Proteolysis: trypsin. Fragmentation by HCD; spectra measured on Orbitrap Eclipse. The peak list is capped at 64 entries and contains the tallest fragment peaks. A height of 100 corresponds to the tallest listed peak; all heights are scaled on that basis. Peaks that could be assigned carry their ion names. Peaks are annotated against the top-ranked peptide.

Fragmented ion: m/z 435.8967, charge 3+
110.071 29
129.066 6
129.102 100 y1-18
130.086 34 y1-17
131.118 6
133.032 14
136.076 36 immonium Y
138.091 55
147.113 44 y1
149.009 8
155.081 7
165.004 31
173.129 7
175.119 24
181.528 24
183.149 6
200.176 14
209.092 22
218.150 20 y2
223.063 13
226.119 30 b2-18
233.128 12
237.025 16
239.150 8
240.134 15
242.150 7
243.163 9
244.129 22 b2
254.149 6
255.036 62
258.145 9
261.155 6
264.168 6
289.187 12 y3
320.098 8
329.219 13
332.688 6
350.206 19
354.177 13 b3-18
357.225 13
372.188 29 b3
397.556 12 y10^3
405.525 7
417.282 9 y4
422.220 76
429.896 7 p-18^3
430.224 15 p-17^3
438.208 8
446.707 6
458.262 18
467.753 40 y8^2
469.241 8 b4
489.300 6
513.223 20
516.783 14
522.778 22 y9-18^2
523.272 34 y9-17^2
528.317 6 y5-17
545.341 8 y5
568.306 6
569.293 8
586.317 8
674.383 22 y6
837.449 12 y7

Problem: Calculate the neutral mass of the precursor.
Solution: Multiplying (m/z − 1.00728) by 3 gives a neutral mass of 1304.668 Da.

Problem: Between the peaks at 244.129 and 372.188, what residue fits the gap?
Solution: The gap comes to 128.059. The residue that fits is glutamine (Q), residue mass 128.059.

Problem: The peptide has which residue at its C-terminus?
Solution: It is lysine (K).

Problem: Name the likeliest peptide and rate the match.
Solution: DKQPYEQKAAK 99%